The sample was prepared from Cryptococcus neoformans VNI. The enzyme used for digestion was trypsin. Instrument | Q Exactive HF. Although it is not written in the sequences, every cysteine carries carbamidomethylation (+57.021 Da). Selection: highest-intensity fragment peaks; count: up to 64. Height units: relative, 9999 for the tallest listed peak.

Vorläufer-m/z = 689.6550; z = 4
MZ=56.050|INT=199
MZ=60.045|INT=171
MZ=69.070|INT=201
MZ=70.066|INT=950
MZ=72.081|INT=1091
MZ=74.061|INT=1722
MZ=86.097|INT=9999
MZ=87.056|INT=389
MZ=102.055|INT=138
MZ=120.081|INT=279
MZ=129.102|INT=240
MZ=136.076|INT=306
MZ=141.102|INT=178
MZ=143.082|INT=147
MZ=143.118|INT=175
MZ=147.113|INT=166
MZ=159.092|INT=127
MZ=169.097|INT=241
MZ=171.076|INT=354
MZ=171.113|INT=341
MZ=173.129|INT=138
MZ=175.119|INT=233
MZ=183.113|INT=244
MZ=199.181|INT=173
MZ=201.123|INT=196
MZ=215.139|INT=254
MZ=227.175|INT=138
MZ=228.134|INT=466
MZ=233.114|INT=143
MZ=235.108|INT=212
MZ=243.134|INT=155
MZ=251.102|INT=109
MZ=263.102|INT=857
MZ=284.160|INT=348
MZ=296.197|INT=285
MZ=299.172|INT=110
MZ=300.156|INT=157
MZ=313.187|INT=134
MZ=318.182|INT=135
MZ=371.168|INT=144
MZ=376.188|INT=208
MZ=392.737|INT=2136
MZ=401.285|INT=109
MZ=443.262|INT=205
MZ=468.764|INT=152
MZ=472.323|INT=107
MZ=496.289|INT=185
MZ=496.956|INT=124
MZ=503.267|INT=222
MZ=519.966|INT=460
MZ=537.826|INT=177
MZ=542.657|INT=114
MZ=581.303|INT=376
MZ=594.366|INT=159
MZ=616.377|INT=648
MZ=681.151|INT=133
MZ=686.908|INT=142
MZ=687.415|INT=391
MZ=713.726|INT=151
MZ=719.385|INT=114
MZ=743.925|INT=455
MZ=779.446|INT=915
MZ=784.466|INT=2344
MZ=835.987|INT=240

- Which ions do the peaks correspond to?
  [(86.097, "immonium L/I"), (784.466, "y8"), (392.737, "y8^2"), (74.061, "immonium T"), (72.081, "immonium V"), (70.066, "immonium P"), (779.446, "b16^2"), (616.377, "y6"), (519.966, "b16^3"), (743.925, "b15^2"), (687.415, "y7"), (87.056, "immonium N"), (171.113, "b2"), (183.113, "internal LS-18"), (169.097, "internal PA"), (835.987, "b17^2"), (175.119, "y1"), (443.262, "y9^2"), (201.123, "internal LS"), (496.289, "b15^3"), (141.102, "internal PA-28"), (537.826, "b11^2"), (143.118, "a2"), (199.181, "internal IL-28"), (60.045, "immonium S"), (594.366, "b12^2"), (143.082, "internal AA"), (371.168, "internal GQNA"), (686.908, "b14^2"), (227.175, "internal IL"), (173.129, "internal LS-28"), (313.187, "b4"), (299.172, "internal LGQ"), (401.285, "y3"), (472.323, "y4")]

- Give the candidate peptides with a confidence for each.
  1. IGAANGIKHVILGQNAILSTPAGSALIR: 99%

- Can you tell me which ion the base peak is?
  m/z 86.097 represents immonium L/I, namely the immonium ion of leucine or isoleucine.

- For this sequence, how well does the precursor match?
  Calc. m/z 689.6540, error +1.5 ppm.